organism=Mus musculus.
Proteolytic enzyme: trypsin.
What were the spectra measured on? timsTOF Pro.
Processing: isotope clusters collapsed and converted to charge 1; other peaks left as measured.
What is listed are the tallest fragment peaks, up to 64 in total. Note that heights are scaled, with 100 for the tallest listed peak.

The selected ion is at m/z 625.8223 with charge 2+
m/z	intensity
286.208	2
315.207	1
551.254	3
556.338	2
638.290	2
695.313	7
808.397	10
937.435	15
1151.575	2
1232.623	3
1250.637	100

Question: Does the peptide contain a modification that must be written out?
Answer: Yes. To be listed: hydroxyisobutyrylation on K2.

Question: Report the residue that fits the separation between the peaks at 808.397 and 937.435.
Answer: The match is glutamate (E): gap 129.038, residue mass 129.043.

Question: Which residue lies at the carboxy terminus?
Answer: Residue: arginine (R).

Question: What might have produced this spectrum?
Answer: VK(hib)EIGSTMSGR (90%)

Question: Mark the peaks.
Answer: a2+ = 286.21; y5+ = 551.25; b4+ = 556.34; y6+ = 638.29; y7+ = 695.31; y8+ = 808.40; y9+ = 937.44; y10+ = 1151.58; p+ = 1250.64

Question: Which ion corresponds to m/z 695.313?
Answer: m/z 695.313 is labelled y7+, which refers to the last 7 residues (GSTMSGR), charge 1+.

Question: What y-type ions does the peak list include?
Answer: y5, y6, y7, y8, y9 and y10.

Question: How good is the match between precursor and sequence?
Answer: Calc. m/z 625.8241, error -2.9 ppm.

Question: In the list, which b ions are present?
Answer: b4.